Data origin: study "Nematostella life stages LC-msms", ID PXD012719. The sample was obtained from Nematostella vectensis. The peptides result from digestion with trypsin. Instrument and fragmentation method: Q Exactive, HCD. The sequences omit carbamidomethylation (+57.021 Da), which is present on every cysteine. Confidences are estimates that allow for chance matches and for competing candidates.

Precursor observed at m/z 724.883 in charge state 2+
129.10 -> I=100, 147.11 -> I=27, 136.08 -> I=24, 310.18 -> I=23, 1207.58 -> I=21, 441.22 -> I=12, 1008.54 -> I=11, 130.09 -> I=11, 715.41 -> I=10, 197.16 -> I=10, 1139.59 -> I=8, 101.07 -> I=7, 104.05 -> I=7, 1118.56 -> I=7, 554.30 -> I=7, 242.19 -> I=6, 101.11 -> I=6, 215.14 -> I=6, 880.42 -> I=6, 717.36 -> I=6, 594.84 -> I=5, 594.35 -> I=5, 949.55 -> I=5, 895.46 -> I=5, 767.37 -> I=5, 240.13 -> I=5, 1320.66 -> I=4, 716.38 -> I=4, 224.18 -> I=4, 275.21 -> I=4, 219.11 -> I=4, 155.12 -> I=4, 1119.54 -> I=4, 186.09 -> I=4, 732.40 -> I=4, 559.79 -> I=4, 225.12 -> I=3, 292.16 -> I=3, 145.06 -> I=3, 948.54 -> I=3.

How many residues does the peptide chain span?
11 residues in total.

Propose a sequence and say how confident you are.
KIAQQYYLMYK
Certainty: 99%

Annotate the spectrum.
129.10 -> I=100 y1-H2O, 147.11 -> I=27 y1, 136.08 -> I=24 immonium Y, 310.18 -> I=23 y2, 1207.58 -> I=21 y9, 441.22 -> I=12 y3, 1008.54 -> I=11 b8, 130.09 -> I=11 y1-NH3, 715.41 -> I=10 none, 197.16 -> I=10 none, 1139.59 -> I=8 b9, 101.07 -> I=7 immonium Q, 104.05 -> I=7 immonium M, 1118.56 -> I=7 none, 554.30 -> I=7 y4, 242.19 -> I=6 b2, 101.11 -> I=6 a1, 215.14 -> I=6 none, 880.42 -> I=6 y6, 717.36 -> I=6 y5, 594.84 -> I=5 none, 594.35 -> I=5 none, 949.55 -> I=5 none, 895.46 -> I=5 b7, 767.37 -> I=5 none, 240.13 -> I=5 none, 1320.66 -> I=4 y10, 716.38 -> I=4 none, 224.18 -> I=4 b2-H2O, 275.21 -> I=4 none, 219.11 -> I=4 none, 155.12 -> I=4 none, 1119.54 -> I=4 none, 186.09 -> I=4 none, 732.40 -> I=4 b6, 559.79 -> I=4 none, 225.12 -> I=3 none, 292.16 -> I=3 y2-H2O, 145.06 -> I=3 none, 948.54 -> I=3 none.

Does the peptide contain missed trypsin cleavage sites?
1, on the C-terminal side of K1.